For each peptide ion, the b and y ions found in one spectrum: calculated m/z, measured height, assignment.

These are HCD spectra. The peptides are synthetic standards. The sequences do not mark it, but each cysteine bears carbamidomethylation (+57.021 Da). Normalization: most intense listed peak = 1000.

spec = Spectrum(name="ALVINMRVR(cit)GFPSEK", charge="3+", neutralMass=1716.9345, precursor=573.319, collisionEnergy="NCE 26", ms2=[(147.1128, 20, "y1"), (185.1284, 350, "b2"), (284.1969, 160, "b3"), (397.2809, 10, "b4"), (460.2402, 60, "y4"), (538.7960, 30, "y9++"), (604.3162, 80, "y10++"), (661.3377, 510, "y11++"), (664.3301, 60, "y6"), (717.8798, 850, "y12++"), (767.4139, 1000, "y13++"), (821.4152, 10, "y7"), (823.9560, 30, "y14++")])

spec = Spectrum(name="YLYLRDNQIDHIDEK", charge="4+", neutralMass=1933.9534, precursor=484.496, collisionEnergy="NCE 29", ms2=[(147.1128, 120, "y1"), (276.1554, 450, "y2"), (277.1547, 260, "b2"), (321.1663, 80, "y5++"), (378.6798, 40, "y6++"), (391.1823, 80, "y3"), (435.2218, 30, "y7++"), (461.5602, 20, "y11+++"), (499.2511, 120, "y8++"), (504.2664, 90, "y4"), (553.6093, 1000, "y13+++"), (553.9424, 760, "b13+++"), (556.2725, 40, "y9++"), (591.3040, 400, "y14+++"), (641.3253, 140, "y5"), (748.3786, 110, "y12++"), (756.3522, 240, "y6"), (829.9103, 80, "y13++"), (830.4099, 60, "b13++"), (869.4363, 50, "y7")])

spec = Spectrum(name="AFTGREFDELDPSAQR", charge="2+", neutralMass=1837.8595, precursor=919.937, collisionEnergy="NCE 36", ms2=[(175.1190, 130, "y1"), (219.1128, 30, "b2"), (533.2831, 10, "b5"), (558.2994, 1000, "y5"), (786.4105, 10, "y7"), (915.4531, 60, "y8"), (924.4210, 150, "b8"), (1030.4800, 10, "y9"), (1053.4636, 40, "b9"), (1166.5476, 20, "b10"), (1281.5746, 400, "b11")])

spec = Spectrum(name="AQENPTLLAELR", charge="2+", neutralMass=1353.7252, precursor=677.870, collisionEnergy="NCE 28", ms2=[(175.1190, 40, "y1"), (200.1030, 480, "b2"), (288.2030, 60, "y2"), (329.1456, 160, "b3"), (417.2456, 40, "y3"), (443.1885, 110, "b4"), (456.7793, 170, "y8++"), (488.2827, 110, "y4"), (601.3668, 190, "y5"), (714.4509, 40, "y6"), (815.4985, 40, "y7"), (867.4570, 140, "b8"), (912.5513, 1000, "y8"), (1026.5942, 390, "y9"), (1155.6368, 540, "y10")])

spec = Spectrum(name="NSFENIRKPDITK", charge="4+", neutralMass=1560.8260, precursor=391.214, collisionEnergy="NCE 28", ms2=[(147.1128, 210, "y1"), (202.0822, 60, "b2"), (248.1605, 240, "y2"), (287.1658, 120, "y5++"), (351.2133, 20, "y6++"), (361.2445, 190, "y3"), (362.2206, 180, "y9+++"), (405.2348, 1000, "y10+++"), (429.2638, 80, "y7++"), (454.2576, 290, "y11+++"), (476.2715, 70, "y4"), (483.2683, 70, "y12+++"), (485.8058, 120, "y8++"), (495.2618, 50, "b8++"), (542.8273, 420, "y9++"), (573.3243, 150, "y5"), (607.3486, 750, "y10++"), (680.8828, 130, "y11++"), (701.4192, 10, "y6"), (724.3988, 60, "y12++")])